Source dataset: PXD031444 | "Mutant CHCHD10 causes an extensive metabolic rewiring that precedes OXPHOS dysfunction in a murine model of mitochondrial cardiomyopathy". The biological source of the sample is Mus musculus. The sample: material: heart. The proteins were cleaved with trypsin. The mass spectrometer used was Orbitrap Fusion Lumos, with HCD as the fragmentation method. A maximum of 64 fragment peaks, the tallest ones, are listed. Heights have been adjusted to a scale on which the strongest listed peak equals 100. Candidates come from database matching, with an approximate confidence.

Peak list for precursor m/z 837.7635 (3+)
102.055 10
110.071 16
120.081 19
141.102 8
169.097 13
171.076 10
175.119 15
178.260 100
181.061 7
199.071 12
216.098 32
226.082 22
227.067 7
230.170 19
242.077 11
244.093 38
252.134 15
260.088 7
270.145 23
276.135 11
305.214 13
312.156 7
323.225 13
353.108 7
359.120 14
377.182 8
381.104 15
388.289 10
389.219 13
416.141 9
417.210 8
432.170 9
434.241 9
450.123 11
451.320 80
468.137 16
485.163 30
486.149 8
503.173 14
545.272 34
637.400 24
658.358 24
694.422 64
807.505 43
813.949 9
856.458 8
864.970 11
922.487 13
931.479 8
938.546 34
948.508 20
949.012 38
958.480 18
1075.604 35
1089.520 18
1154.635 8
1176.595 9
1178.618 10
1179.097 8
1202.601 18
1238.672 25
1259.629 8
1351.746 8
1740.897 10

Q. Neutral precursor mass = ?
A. M = (m/z − 1.00728) × 3 = 2510.269 Da.

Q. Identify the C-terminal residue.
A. Lysine (K).

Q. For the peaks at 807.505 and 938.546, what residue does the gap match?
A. They sit 131.041 apart, and that matches methionine (M) (residue mass 131.040).

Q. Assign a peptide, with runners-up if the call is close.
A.
#1 NEDGSIPATFQIYHMIGWK[TMTpro], very strong

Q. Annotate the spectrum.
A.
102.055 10 imm E
110.071 16 imm H
120.081 19 imm F
141.102 8 PA-CO internal
169.097 13 PA internal
171.076 10 unassigned
175.119 15 unassigned
178.260 100 unassigned
181.061 7 unassigned
199.071 12 unassigned
216.098 32 a2
226.082 22 b2-H2O
227.067 7 b2-NH3
230.170 19 unassigned
242.077 11 DGS-H2O internal
244.093 38 b2
252.134 15 PAT-H2O internal
260.088 7 DGS internal
270.145 23 PAT internal
276.135 11 FQ internal
305.214 13 tag ion
312.156 7 unassigned
323.225 13 unassigned
353.108 7 unassigned
359.120 14 b3
377.182 8 TFQ internal
381.104 15 unassigned
388.289 10 unassigned
389.219 13 FQI internal
416.141 9 b4
417.210 8 PATF internal
432.170 9 YHM internal
434.241 9 unassigned
450.123 11 unassigned
451.320 80 y1
468.137 16 unassigned
485.163 30 b5-H2O
486.149 8 b5-NH3
503.173 14 b5
545.272 34 PATFQ internal
637.400 24 y2
658.358 24 PATFQI internal
694.422 64 y3
807.505 43 y4
813.949 9 y10++
856.458 8 unassigned
864.970 11 unassigned
922.487 13 unassigned
931.479 8 unassigned
938.546 34 y5
948.508 20 y13++
949.012 38 y13++ isotope
958.480 18 unassigned
1075.604 35 y6
1089.520 18 unassigned
1154.635 8 unassigned
1176.595 9 unassigned
1178.618 10 unassigned
1179.097 8 unassigned
1202.601 18 unassigned
1238.672 25 y7
1259.629 8 unassigned
1351.746 8 y8
1740.897 10 unassigned

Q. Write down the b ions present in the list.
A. b2, b3, b4 and b5.